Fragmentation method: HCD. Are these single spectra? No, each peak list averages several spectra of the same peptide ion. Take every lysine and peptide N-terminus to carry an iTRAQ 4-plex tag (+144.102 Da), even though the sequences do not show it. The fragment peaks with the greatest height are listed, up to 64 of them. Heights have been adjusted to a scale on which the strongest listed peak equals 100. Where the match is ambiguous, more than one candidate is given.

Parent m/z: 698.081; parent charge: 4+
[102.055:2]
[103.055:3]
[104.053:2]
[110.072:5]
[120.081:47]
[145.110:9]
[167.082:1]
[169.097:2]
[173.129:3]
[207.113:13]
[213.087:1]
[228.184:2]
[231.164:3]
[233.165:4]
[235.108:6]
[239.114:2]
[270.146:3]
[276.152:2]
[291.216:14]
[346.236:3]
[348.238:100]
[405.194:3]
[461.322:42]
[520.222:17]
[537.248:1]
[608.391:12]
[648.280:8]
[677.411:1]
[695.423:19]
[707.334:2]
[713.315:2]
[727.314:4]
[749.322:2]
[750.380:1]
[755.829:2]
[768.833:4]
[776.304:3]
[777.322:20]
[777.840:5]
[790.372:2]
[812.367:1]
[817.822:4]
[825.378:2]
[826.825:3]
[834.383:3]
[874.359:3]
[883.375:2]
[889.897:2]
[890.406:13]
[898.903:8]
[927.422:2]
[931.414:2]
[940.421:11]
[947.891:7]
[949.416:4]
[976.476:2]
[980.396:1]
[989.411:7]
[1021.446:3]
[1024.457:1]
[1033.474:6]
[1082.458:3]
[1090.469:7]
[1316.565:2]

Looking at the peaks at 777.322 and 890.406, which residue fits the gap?
Subtraction gives 113.084, which matches the residue mass of leucine or isoleucine (L/I) (113.084).

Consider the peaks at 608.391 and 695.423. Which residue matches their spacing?
The residue mass of serine (S) is 87.032, which matches the gap of 87.032.

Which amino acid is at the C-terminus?
Lysine, K.

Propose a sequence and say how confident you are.
- MEDQELMS(ph)PEHTLETVSFLGK (secure, 99%)

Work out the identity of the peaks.
291.216 → y1 +K
348.238 → y2 +G
461.322 → y3 +L
231.164 → y3^2+
608.391 → y4 +F
695.423 → y5 +S
276.152 → b1 +M
405.194 → b2 +E
520.222 → b3 +D
648.280 → b4 +Q
777.322 → b5 +E
890.406 → b6 +L
1021.446 → b7 +M
776.304 → b11^2+
826.825 → b12^2+ +T
883.375 → b13^2+ +L
947.891 → b14^2+ +E
677.411 → y5-H2O
1090.469 → b8-H3PO4
1316.565 → b10-H3PO4
727.314 → b11-H3PO4^2+
777.840 → b12-H3PO4^2+
817.822 → b12-H2O^2+
834.383 → b13-H3PO4^2+
874.359 → b13-H2O^2+
898.903 → b14-H3PO4^2+
989.411 → b15-H2O^2+
1082.458 → b17-H2O^2+
749.322 → a5
207.113 → int(SF-CO)
235.108 → int(SF)
239.114 → int(HT)
707.334 → int(PEHTLE)
102.055 → E immonium
104.053 → M immonium
110.072 → H immonium
120.081 → F immonium
145.110 → tag ion

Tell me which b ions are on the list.
b1, b2, b3, b4, b5, b6, b7, b11, b12, b13 and b14.

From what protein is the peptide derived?
Nestin (Nes, Q6P5H2), residues 616 to 636.

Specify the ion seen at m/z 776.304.
Peak at m/z 776.304, assigned b11^2+: the first 11 residues (MEDQELMSPEH), charge 2+.